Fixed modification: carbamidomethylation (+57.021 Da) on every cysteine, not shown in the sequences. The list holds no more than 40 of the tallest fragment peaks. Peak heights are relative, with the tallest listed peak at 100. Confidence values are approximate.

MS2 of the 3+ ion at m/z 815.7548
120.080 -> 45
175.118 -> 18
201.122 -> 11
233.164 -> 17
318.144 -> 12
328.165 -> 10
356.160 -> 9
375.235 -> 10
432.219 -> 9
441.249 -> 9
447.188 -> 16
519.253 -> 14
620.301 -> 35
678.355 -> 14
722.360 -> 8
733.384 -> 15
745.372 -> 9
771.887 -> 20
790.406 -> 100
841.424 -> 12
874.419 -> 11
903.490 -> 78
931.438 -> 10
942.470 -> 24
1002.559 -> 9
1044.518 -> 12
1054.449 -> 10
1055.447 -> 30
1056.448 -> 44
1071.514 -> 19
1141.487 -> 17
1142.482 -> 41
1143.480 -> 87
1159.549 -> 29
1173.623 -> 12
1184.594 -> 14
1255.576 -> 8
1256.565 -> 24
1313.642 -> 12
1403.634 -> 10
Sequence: KTTDADIEGLDLGNVLGITSGAER
Chance of being right: 99%
Alternative assignments: none
Elemental formula: C102H173N29O40
Calculated monoisotopic mass: 2444.2395 Da
Cleavages seen: 14 of 23
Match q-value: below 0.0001
Stretches of unproven order: K1-I7, G13-N14, G21-E23
Labelled peaks:
  175.12 y1
  432.22 y4
  519.25 y5
  620.30 y6
  733.38 y7
  745.37 b7
  771.89 b15²⁺
  790.41 y8
  874.42 b8
  903.49 y9
  931.44 b9
  1002.56 y10
  1044.52 b10
  1159.55 b11
  1173.62 y12

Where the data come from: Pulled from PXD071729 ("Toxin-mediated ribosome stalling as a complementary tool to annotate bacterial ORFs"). The sample was prepared from Mycobacterium tuberculosis H37Rv. The peptides come from proteins digested with trypsin. Run on Orbitrap Eclipse.